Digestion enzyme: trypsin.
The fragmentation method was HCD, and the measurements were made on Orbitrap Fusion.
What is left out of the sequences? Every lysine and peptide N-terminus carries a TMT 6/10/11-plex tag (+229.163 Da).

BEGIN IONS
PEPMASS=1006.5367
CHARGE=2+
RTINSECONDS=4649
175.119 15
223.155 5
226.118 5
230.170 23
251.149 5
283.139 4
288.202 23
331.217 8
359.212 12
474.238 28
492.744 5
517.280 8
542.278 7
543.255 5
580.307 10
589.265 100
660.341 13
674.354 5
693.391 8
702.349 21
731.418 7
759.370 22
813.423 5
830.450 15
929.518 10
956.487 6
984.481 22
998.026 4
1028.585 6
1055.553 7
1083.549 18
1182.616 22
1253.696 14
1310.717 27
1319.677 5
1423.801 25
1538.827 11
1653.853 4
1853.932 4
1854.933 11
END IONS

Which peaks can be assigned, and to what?
  175.119 y1
  223.155 internal HI-28
  226.118 internal PQ
  230.170 intact tag
  251.149 internal HI
  283.139 internal GPQ
  288.202 y2
  331.217 a1
  359.212 b1
  474.238 b2
  543.255 internal HIYE
  580.307 y4
  589.265 b3
  660.341 b10(2+)
  674.354 a4
  693.391 y5
  702.349 b4
  759.370 b5
  813.423 y6-17
  830.450 y6
  929.518 y7
  956.487 a7
  984.481 b7
  998.026 p-17(2+)
  1028.585 y8
  1055.553 a8
  1083.549 b8
  1182.616 b9
  1253.696 y10
  1310.717 y11
  1319.677 b10
  1423.801 y12
  1538.827 y13
  1653.853 y14

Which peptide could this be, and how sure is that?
{"EDDIGPQVVHIYEIR": "almost certain"}

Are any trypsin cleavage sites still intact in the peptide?
There are none.